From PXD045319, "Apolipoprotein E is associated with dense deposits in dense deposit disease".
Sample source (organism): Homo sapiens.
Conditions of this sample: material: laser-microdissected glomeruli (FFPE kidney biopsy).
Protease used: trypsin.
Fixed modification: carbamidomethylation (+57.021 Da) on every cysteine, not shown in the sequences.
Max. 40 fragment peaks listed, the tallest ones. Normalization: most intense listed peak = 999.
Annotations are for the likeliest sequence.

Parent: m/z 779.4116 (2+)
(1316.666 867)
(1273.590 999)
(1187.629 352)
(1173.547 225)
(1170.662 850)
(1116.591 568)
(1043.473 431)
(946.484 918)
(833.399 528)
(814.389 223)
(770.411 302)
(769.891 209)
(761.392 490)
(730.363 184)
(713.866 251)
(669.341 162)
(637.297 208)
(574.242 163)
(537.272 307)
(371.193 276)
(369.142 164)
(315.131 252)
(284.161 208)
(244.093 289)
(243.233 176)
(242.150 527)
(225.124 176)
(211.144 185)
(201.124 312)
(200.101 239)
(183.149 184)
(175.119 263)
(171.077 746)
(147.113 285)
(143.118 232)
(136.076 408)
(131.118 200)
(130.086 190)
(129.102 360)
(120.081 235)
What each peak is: y1 (175.119) | y7 (833.399) | y8 (946.484) | y10 (1116.591) | y11 (1187.629) | y12 (1316.666) | b2 (242.150) | b3 (371.193) | y13-H2O²⁺ (713.866) | b2-NH3 (225.124) | precursor-H2O²⁺ (770.411)
Proposed sequence: LQEAGILSAEELQ[Deamidated]R - good, 85%
Mods: deamidation on Q13
Monoisotopic mass: 1556.8046 Da
Explained intensity: 36%
Backbone bonds with an ion: 6 of 13
Protein match: Plectin (PLEC, Q15149)
Position in protein: 2795-2808